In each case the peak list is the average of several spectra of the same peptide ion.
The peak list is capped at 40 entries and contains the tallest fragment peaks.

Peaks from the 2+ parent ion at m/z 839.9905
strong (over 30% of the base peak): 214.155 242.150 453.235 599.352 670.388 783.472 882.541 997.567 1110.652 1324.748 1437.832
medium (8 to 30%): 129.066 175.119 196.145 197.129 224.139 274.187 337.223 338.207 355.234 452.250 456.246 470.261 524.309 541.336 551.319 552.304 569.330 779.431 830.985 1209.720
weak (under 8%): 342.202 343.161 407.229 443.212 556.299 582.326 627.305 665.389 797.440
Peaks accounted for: y1+ (175.119) | PV internal (197.129) | a2+ (214.155) | b2-H2O+ (224.139) | b2+ (242.150) | y2+ (274.187) | b3-H2O+ (337.223) | b3-NH3+ (338.207) | ILD internal (342.202) | b3+ (355.234) | DVLD internal (443.212) | b4-H2O+ (452.250) | b4-NH3+ (453.235) | b4+ (470.261) | a5+ (541.336) | b5-H2O+ (551.319) | b5-NH3+ (552.304) | b5+ (569.330) | y5-NH3+ (582.326) | y5+ (599.352) | b6-NH3+ (665.389) | y6+ (670.388) | b7-H2O+ (779.431) | y7+ (783.472) | b7+ (797.440) | prec-H2O++ (830.985) | y8+ (882.541) | y9+ (997.567) | y10+ (1110.652) | y11+ (1209.720) | y12+ (1324.748) | y13+ (1437.832)
Rank 1: QILDVLDVIAPVEVR, 0.99
Modified residues: none; Calculated monoisotopic mass: 1677.9665 Da; Backbone bonds with an ion: 11 of 14; Protein: Uncharacterized protein YecJ (yecJ, P0AD10); Order not shown by the fragments: Q1-I2, P11-E13

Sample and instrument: In terms of species, the sample is from Escherichia coli. Fragment ions were generated by HCD.